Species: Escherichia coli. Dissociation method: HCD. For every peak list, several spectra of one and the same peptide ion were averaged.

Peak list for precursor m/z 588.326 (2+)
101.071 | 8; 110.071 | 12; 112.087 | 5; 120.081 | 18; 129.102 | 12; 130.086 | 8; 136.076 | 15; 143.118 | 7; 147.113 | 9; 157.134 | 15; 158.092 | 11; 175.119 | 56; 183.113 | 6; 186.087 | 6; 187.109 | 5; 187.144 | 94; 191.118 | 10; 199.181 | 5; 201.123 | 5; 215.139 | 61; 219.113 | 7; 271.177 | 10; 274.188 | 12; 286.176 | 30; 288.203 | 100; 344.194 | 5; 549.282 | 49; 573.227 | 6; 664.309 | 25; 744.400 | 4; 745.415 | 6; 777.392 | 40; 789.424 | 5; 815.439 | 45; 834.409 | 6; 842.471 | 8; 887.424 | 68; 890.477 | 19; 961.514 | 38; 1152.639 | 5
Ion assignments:
175.119 y1
274.188 y2
549.282 y5
664.309 y6
777.392 y7
890.477 y8
961.514 y9
215.139 b2
286.176 b3
815.439 b8
158.092 y1-NH3
344.194 y3-NH3
187.144 a2
187.109 internal SV
112.087 imm R-NH3
Top candidate: TLAILDGMSVR (99%)
Calculated mass: 1174.6380 Da
Bond coverage: 8 of 10
From protein: Chemotaxis protein CheA (cheA, P07363)
Protein positions: 508-518
Species: Escherichia coli
Order not fixed by the main ion series: T1-L2, G7-M8